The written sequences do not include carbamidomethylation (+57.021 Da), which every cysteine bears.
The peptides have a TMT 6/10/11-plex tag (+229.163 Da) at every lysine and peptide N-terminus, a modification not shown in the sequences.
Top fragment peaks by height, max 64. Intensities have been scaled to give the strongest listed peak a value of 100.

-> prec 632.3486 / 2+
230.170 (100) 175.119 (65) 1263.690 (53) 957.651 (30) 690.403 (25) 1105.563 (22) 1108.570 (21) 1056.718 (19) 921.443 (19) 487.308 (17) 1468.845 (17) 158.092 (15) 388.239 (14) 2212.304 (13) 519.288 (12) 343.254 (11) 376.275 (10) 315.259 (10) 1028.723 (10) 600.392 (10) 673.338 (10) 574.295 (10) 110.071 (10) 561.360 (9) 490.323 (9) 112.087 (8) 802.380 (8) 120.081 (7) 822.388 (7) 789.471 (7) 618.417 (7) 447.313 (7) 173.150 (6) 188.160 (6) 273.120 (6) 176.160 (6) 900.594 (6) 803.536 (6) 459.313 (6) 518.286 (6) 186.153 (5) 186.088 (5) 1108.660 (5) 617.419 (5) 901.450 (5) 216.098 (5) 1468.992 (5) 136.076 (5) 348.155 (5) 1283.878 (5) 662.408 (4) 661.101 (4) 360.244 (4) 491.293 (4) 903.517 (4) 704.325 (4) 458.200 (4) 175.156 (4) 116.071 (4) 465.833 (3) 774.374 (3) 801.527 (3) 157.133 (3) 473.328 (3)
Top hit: IFAEVNADR (99%)
Formula: C53[13C]4H91N14[15N]O17 | Calculated monoisotopic mass: 1262.6822 Da | Precursor error: +0.4 ppm | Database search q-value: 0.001 | From protein: Protein-glutamine gamma-glutamyltransferase E (TGM3, Q08188) | Observed mass: 1262.683 Da | Specificity: one end was not made by the enzyme | Order not fixed by the main ion series: A7-D8
Ions assigned: 175.12 [y1]; 574.30 [y5]; 774.37 [y7]; 921.44 [y8]; 343.25 [b1]; 490.32 [b2]; 561.36 [b3]; 690.40 [b4]; 789.47 [b5]; 903.52 [b6]; 158.09 [y1-NH3]; 273.12 [y2-NH3]; 458.20 [y4-NH3]; 315.26 [a1]; 662.41 [a4]; 1263.69 [p]; 348.16 [internal FAE]; 112.09 [imm(R-NH3)]; 120.08 [imm(F)]; 230.17 [whole tag]

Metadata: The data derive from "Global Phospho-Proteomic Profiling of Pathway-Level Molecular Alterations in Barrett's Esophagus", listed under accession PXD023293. This sample is of Homo sapiens origin. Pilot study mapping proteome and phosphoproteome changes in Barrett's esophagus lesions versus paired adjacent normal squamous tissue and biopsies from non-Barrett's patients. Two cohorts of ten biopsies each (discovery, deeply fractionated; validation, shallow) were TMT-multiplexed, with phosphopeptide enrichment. The sample: material: esophageal biopsy; multiplexed: Barrett's esophagus, paired adjacent normal and non-Barrett's control biopsies. The digesting enzyme was trypsin. Spectrometer: Q Exactive HF-X. Fragment m/z values are singly charged equivalents where a charge could be assigned, and as recorded otherwise.